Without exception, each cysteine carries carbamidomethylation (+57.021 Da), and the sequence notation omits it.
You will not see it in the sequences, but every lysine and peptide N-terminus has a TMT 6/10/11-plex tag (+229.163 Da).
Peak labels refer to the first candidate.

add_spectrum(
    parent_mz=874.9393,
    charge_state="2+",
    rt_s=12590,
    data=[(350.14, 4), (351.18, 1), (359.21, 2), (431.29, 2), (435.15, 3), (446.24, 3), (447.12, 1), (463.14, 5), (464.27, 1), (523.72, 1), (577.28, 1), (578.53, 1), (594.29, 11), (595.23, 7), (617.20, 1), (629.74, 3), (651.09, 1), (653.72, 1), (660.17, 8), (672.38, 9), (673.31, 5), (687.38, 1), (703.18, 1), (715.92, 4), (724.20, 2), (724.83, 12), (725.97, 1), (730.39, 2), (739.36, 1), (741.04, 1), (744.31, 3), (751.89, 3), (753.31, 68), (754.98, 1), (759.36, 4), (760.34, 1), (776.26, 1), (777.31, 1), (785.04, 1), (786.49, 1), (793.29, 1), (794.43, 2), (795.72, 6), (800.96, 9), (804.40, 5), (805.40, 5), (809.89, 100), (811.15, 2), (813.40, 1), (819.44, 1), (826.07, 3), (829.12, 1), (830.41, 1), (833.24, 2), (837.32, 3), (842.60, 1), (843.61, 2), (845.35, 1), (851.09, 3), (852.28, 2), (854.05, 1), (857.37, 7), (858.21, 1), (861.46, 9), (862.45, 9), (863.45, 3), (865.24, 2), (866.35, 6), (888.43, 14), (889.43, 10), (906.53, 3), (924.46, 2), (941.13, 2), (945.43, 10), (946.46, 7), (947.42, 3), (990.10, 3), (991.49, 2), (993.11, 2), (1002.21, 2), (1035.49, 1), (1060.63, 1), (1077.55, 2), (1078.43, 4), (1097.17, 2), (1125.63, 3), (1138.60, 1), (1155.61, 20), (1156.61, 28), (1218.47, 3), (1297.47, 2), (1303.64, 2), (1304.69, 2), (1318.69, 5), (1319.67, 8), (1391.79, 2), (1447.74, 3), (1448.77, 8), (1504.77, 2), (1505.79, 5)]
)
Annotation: y4 at 431.29 | b2 at 446.24 | y5 at 594.29 | b4 at 672.38 | b5 at 759.36 | b5 M+1 at 760.34 | y7 at 804.40 | y8 at 861.46 | b6 at 888.43 | b7 at 945.43 | b7 M+1 at 946.46 | b9 at 1155.61 | y12 at 1303.64 | y12 M+1 at 1304.69 | b10 at 1318.69 | b11 at 1447.74
Interpretation: ESPESEGPIYEGLI (99%)
Elemental formula: C75[13C]4H122N15[15N]O28; Precursor mass error: -4.5 ppm; Bonds covered: 8 of 13; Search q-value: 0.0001; Protein: Vacuolar protein sorting-associated protein 35 (Vps35, A0A8I6AI89)

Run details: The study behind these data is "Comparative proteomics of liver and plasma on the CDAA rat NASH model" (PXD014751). Source species: Rattus norvegicus. Rats were fed a choline-deficient L-amino acid-defined (CDAA) diet with cholesterol to induce NASH or a choline-supplemented (CSAA) control diet, and liver and plasma were profiled by TMT proteomics at 12 weeks to find fibrosis-predictive plasma biomarkers. Healthy and diseased animals were distributed equally across TMT plexes, and the results were integrated with liver RNA-Seq and histology. Recorded for this sample: strain: Han Wistar (RjHan:WI); time: 12 weeks on diet; diet: CDAA and CSAA animals mixed in one TMT plex. The digestion used trypsin. Instrument and fragmentation method: Orbitrap Fusion Lumos, CID. Fragment masses are of low resolution, good to about 0.5 m/z.